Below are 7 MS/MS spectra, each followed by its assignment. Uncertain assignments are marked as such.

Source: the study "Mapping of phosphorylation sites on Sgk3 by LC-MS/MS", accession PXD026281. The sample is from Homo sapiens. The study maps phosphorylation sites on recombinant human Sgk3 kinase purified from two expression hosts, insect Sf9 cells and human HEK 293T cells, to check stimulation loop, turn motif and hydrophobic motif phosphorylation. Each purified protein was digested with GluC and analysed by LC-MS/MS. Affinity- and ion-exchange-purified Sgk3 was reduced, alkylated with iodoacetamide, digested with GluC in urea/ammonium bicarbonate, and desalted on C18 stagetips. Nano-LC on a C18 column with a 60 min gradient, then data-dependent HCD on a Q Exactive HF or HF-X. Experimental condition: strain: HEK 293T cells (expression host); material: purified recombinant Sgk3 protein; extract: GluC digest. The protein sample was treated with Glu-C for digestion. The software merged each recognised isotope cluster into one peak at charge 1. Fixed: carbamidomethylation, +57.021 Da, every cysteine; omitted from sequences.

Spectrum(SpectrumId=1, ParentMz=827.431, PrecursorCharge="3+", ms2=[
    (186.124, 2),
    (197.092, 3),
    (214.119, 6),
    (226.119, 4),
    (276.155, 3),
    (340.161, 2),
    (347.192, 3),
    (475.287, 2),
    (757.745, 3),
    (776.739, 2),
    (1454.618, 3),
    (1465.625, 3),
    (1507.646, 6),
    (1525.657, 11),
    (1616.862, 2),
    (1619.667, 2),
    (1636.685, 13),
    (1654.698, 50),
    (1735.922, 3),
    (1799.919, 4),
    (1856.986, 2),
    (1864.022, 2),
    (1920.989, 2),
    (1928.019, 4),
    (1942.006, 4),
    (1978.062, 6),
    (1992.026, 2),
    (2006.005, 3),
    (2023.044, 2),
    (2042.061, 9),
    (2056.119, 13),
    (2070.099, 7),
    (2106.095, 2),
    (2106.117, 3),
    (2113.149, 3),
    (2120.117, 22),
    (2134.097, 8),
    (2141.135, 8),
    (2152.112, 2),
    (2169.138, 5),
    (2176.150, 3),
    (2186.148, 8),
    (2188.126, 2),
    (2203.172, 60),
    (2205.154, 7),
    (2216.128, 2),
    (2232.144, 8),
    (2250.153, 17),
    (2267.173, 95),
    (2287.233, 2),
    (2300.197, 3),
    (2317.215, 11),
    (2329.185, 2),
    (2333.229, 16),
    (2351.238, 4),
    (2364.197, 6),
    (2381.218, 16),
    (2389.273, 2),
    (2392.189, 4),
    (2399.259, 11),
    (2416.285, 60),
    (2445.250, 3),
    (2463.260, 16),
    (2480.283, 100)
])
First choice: unknown

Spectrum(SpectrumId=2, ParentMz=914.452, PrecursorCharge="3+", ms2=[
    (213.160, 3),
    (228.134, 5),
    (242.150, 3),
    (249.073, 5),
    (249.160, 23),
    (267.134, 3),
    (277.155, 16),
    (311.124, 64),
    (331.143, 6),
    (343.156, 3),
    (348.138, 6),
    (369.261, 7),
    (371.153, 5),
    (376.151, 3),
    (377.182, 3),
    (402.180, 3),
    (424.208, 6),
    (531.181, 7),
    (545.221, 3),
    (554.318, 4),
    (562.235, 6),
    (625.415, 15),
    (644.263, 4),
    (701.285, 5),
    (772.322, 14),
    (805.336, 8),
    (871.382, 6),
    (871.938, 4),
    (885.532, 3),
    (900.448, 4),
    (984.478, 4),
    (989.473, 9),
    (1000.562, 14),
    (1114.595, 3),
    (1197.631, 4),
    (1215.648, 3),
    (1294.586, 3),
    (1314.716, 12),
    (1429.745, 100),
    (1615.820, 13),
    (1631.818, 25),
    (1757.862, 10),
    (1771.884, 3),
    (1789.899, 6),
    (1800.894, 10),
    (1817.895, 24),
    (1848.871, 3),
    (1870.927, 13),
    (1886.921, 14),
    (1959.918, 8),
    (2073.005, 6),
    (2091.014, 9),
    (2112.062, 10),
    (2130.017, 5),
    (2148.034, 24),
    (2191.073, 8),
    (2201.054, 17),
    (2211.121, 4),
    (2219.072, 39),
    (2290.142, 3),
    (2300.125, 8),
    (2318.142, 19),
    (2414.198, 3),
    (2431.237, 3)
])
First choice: VIRKQPYDNTVDW[Oxidation]WCLGAVLYE
Assignment confidence: 40%
Other possibilities: VIRKQPYDNTVDWW[Oxidation]CLGAVLYE (confidence 35%)
The peaks do not settle the modification site.
Fragment matches (top candidate): {"b2": 213.160, "int. GAV": 228.134, "int. LGA": 242.150, "int. LY-CO": 249.160, "int. LY": 277.155, "y2": 311.124, "int. CLG": 331.143, "b3": 369.261, "int. PYD": 376.151, "int. CLGA": 402.180, "y3": 424.208, "b5": 625.415, "b7": 885.532, "b14-H2O^2": 900.448, "b15^2": 989.473, "b8": 1000.562, "b9": 1114.595, "b10-H2O": 1197.631, "b10": 1215.648, "y10-H2O": 1294.586, "b11": 1314.716, "b12": 1429.745, "b13": 1631.818, "a14": 1789.899, "b14": 1817.895, "b15-H2O": 1959.918, "b16-H2O": 2073.005, "b16": 2091.014, "b17-H2O": 2130.017, "b17": 2148.034, "a18": 2191.073, "b18-H2O": 2201.054, "b18": 2219.072, "a19": 2290.142, "b19-H2O": 2300.125, "b19": 2318.142, "b20-NH3": 2414.198, "b20": 2431.237}

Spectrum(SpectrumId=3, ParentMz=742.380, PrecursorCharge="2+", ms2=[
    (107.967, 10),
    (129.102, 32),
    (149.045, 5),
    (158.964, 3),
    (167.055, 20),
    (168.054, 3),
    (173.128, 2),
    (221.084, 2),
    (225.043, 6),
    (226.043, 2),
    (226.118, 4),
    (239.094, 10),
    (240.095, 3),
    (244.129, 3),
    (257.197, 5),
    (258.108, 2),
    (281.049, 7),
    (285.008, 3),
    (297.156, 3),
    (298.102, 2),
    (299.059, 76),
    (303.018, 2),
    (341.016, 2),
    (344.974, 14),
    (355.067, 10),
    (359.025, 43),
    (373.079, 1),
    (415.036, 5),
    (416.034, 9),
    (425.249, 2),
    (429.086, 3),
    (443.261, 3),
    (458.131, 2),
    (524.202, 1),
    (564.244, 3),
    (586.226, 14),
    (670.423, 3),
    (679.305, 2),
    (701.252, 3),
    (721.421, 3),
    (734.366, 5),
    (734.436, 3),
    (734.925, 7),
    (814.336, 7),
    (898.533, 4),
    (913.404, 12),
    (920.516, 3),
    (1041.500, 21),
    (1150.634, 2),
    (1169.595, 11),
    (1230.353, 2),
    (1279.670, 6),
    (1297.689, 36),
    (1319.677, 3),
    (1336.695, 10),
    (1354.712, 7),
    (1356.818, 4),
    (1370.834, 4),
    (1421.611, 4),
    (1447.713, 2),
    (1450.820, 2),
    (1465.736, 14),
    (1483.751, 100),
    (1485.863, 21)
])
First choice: no reliable match

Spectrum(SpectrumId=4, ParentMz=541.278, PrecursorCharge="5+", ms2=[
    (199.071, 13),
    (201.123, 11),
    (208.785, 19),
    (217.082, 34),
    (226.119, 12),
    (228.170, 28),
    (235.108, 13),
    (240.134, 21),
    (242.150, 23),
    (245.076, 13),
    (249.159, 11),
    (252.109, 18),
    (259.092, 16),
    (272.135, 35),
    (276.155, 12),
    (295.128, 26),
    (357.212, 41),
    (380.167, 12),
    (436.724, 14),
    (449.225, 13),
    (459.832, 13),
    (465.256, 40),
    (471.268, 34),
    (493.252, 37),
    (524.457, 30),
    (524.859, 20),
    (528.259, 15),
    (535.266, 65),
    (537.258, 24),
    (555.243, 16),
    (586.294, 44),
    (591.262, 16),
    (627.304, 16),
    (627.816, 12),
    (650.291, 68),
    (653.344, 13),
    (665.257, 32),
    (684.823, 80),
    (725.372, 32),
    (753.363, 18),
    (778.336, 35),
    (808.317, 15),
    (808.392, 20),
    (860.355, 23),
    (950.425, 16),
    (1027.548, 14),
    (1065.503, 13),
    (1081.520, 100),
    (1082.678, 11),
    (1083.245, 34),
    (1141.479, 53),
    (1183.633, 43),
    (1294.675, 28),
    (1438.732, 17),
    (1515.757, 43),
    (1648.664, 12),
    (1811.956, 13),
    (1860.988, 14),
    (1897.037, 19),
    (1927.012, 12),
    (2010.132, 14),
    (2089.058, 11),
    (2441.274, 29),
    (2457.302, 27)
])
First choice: DEKLQGK[Trimethyl]INDEDKQKILDKCNE
Assignment confidence: 15%
Other possibilities: DEK[Trimethyl]LQGKINDEDKQKILDKCNE (confidence 10%)
The peaks do not settle the modification site.
Fragment matches (top candidate): {"a2": 217.082, "b2": 245.076, "y5": 665.257, "y6": 778.336, "b10": 1183.633, "b11-H2O": 1294.675, "b15": 1811.956, "y17": 2089.058, "b20": 2441.274}

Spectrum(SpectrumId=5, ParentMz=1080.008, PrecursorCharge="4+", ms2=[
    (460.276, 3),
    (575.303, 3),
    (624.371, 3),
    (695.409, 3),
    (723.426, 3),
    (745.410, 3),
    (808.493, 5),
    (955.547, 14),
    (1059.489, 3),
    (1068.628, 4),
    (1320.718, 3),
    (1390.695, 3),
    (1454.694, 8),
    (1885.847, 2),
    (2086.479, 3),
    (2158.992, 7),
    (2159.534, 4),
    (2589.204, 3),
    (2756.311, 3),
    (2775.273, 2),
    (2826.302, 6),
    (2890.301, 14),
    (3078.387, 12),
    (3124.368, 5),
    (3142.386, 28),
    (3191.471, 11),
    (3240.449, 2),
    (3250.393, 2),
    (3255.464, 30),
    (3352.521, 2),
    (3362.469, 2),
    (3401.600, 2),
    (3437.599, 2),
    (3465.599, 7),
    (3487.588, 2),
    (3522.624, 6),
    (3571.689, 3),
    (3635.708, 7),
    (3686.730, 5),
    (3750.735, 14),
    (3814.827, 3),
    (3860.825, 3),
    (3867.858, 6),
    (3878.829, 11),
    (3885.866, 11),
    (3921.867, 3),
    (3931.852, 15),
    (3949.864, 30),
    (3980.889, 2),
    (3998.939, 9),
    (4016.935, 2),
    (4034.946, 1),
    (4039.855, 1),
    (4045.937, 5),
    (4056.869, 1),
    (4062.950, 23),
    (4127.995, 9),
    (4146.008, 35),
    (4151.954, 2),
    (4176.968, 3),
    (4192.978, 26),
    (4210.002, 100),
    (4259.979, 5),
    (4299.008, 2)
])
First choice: unassigned

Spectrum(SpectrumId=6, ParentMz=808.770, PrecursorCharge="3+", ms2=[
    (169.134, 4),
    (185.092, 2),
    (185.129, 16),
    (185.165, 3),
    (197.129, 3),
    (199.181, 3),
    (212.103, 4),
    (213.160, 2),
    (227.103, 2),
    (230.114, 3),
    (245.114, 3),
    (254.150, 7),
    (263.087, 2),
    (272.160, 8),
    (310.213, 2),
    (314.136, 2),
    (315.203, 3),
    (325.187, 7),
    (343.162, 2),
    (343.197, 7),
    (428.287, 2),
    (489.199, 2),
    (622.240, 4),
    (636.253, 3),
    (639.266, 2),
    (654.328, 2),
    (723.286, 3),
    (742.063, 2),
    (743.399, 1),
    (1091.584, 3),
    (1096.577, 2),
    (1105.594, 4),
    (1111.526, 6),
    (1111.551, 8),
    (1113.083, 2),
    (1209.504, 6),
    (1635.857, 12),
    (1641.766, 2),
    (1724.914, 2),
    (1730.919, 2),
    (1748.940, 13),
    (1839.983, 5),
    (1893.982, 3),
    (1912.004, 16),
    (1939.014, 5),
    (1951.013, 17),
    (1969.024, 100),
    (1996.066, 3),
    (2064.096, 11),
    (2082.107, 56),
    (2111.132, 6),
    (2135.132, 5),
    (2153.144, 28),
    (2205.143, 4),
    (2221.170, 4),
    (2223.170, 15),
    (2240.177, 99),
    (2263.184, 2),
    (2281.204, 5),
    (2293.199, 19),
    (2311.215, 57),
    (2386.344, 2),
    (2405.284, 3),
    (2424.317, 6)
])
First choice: IASALGYLHSIKIVYRDLKPE with a calcium ion in place of two protons (+37.947 Da); the site is not settled
Assignment confidence: 90%
Other possibilities: n/a
Protein match: Serine/threonine-protein kinase Sgk3 (SGK3, Q96BR1); Protein's organism: Homo sapiens
Fragment matches: {"b2": 185.129, "int. IV-CO": 185.165, "int. ASA-H2O": 212.103, "int. IV": 213.160, "y2-H2O": 227.103, "int. ASA": 230.114, "y2": 245.114, "b3-H2O": 254.150, "b3": 272.160, "a4": 315.203, "b4-H2O": 325.187, "b4": 343.197, "y5-NH3": 622.240, "y5": 639.266, "y13": 1635.857, "y14-H2O": 1730.919, "y14": 1748.940, "y15-H2O": 1893.982, "y15": 1912.004, "b17": 1939.014, "y16-H2O": 1951.013, "y16": 1969.024, "y17-H2O": 2064.096, "y17": 2082.107, "y18-H2O": 2135.132, "y18": 2153.144, "y19-NH3": 2223.170, "y19": 2240.177, "y20-H2O": 2293.199, "y20": 2311.215}

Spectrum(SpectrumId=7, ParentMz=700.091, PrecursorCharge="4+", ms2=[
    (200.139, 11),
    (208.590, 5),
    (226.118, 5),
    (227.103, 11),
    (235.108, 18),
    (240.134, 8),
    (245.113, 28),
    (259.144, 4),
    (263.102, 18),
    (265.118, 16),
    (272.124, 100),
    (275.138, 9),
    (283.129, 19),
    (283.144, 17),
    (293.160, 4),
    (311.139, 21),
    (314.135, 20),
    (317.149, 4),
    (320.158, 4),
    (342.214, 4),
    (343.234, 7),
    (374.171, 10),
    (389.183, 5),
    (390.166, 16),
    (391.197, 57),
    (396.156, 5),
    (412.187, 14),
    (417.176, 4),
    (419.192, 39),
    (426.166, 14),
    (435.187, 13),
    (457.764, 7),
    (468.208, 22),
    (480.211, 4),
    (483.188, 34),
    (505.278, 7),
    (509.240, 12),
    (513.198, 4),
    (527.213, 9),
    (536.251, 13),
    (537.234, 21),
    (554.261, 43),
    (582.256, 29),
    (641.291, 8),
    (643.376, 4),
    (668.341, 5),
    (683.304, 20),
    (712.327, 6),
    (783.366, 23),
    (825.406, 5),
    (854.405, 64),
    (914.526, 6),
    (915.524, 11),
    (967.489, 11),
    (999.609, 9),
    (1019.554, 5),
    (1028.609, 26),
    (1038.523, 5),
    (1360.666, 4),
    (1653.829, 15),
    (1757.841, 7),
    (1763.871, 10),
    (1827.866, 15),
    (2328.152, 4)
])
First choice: AAAKYYDAIACLKN[Deamidated]LQMKEQPGSPE
Assignment confidence: 60%
Other possibilities: AAAKYYDAIACLKNLQ[Deamidated]MKEQPGSPE (confidence 15%); AAAKYYDAIACLKNLQMKEQ[Deamidated]PGSPE (confidence 10%)
Protein match: AH receptor-interacting protein (AIP, O00170); Protein's organism: Homo sapiens
Fragment matches (top candidate): {"y2-H2O": 227.103, "y2": 245.113, "y3-H2O": 314.135, "b4": 342.214, "int. MKE": 389.183, "b8-NH3^2": 419.192, "y5-H2O": 468.208, "b5": 505.278, "int. YYDA": 513.198, "b6": 668.341, "b7": 783.366, "b8": 854.405, "b9": 967.489, "b10": 1038.523}